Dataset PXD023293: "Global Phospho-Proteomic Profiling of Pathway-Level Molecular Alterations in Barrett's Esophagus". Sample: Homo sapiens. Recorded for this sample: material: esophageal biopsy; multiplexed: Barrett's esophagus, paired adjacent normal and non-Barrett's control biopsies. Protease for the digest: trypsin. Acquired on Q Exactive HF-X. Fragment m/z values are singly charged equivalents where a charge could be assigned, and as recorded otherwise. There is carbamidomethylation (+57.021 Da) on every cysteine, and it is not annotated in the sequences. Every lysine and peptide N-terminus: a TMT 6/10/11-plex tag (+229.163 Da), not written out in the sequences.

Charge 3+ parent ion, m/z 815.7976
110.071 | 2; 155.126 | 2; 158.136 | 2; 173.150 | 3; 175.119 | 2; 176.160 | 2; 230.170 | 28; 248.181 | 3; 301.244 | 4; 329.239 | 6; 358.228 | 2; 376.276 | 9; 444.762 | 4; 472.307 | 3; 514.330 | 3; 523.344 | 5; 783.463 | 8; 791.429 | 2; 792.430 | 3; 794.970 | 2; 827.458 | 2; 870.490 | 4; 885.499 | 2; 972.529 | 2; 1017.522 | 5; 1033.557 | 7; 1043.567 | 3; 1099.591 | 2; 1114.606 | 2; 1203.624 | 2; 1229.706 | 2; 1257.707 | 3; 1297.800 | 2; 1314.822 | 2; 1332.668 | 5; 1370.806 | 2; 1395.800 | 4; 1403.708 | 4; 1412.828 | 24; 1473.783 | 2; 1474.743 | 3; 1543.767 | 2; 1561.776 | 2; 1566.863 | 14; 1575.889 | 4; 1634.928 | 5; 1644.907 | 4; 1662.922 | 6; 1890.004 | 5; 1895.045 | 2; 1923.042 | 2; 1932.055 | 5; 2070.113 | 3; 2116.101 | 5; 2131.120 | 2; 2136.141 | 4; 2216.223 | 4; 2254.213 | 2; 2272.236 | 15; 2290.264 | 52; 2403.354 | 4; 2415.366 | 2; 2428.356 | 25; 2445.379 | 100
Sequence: QRPSEIKDYSPYFK
Confidence: secure
Alternatives: -
Modified residues: only the fixed ones | Chemical formula: C105[13C]12H180N23[15N]3O30 | Explained intensity: 52% | Bonds covered: 9 of 13 | Protein: Keratin, type I cytoskeletal 16 (KRT16, P08779) | Position in protein: 156-169 | Protein's organism: Homo sapiens | Neutral mass: 2444.371 Da
Labelled peaks: 230.170 = tag ion; 358.228 = b1; 376.276 = y1; 514.330 = b2; 523.344 = y2; 783.463 = y4; 827.458 = b5; 870.490 = y5; 1033.557 = y6; 1297.800 = b7; 1395.800 = b8-NH3; 1412.828 = b8; 1575.889 = b9; 1634.928 = a10; 1644.907 = b10-H2O; 1662.922 = b10; 1895.045 = a12; 1923.042 = b12; 1932.055 = y12; 2070.113 = b13; 2445.379 = precursor